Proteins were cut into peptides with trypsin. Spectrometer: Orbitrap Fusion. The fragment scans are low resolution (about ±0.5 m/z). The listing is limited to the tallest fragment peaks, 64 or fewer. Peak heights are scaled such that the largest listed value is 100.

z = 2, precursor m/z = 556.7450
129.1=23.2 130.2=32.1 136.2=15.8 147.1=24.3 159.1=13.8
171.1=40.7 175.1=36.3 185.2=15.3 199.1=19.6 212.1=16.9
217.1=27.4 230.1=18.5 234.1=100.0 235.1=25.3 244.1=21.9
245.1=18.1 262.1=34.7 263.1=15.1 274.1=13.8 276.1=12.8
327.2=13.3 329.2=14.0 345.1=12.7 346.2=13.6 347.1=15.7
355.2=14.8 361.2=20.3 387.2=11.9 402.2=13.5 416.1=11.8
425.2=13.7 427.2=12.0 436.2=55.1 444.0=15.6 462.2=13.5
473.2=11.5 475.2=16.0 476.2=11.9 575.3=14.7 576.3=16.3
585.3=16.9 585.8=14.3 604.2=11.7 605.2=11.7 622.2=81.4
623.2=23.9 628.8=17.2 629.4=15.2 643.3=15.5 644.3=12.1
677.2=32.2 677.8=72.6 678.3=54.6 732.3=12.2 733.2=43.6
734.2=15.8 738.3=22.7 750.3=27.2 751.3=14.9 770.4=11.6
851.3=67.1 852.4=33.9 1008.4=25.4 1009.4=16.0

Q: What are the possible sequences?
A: NFTQWC[Carbamidomethyl]EK - high

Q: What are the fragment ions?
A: 147.1 (y1) | 276.1 (y2) | 436.2 (y3) | 622.2 (y4) | 750.3 (y5) | 851.3 (y6) | 262.1 (b2) | 677.2 (b5) | 129.1 (y1-H2O) | 604.2 (y4-H2O) | 733.2 (y5-NH3) | 244.1 (b2-H2O) | 345.1 (b3-H2O) | 346.2 (b3-NH3) | 473.2 (b4-H2O) | 234.1 (a2) | 159.1 (imm W) | 623.2 (y4 iso1) | 734.2 (y5-NH3 iso1) | 751.3 (y5 iso1) | 852.4 (y6 iso1)

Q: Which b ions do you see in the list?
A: b2 and b5.

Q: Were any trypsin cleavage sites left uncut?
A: None present.

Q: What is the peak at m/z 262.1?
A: m/z 262.1 is assigned as b2, that is, the first 2 residues (NF), charge 1+.